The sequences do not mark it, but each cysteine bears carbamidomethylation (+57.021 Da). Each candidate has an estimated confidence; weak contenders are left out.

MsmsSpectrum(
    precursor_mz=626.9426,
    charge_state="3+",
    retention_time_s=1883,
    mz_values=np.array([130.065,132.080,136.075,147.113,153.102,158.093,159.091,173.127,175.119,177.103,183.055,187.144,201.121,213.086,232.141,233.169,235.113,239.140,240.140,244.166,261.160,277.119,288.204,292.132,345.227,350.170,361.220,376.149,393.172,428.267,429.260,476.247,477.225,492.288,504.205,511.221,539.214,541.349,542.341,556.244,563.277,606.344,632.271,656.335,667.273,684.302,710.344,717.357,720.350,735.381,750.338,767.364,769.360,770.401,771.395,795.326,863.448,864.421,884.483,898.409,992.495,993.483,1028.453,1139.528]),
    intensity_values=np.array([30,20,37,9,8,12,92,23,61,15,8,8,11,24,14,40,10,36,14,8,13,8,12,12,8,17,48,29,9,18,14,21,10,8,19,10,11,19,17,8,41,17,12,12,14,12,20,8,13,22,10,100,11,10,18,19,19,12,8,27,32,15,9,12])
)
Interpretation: YPDYQQWMGFSDSVR
Confidence: 99%
Modified residues: none | Elemental formula: C85H115N21O26S | Calculated mass: 1877.8043 Da | Cleavages seen: 11 of 14 | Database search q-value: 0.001 | Specificity: one end was not made by the enzyme | Order not shown by the fragments: Y1-D3, S13-V14
Explained peaks: Y immonium (136.075), y1-17 (158.093), W immonium (159.091), y1 (175.119), internal PD (213.086), y3 (361.220), b3 (376.149), y4 (476.247), internal PDYQ (504.205), a4 (511.221), b4 (539.214), y5 (563.277), internal PDYQQ (632.271), b5 (667.273), y6 (710.344), y7-17 (750.338), y7 (767.364), b6 (795.326), y8 (898.409)

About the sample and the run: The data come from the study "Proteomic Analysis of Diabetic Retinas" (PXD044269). The sample analysed here came from Mus musculus. The study asks how diabetes changes the retinal proteome and O-glycoproteome in mice. Retinas from streptozotocin-induced diabetic and vehicle-treated control mice were taken 12 weeks after injection and analysed by global GeLC-MS/MS proteomics, with a separate O-glycan enriched workflow. The sample: strain: C57BL/6J; material: retina; extract: global proteome (no glycan enrichment). Peptides were generated by digestion with trypsin. MS/MS on LTQ Orbitrap Velos, fragmentation by HCD.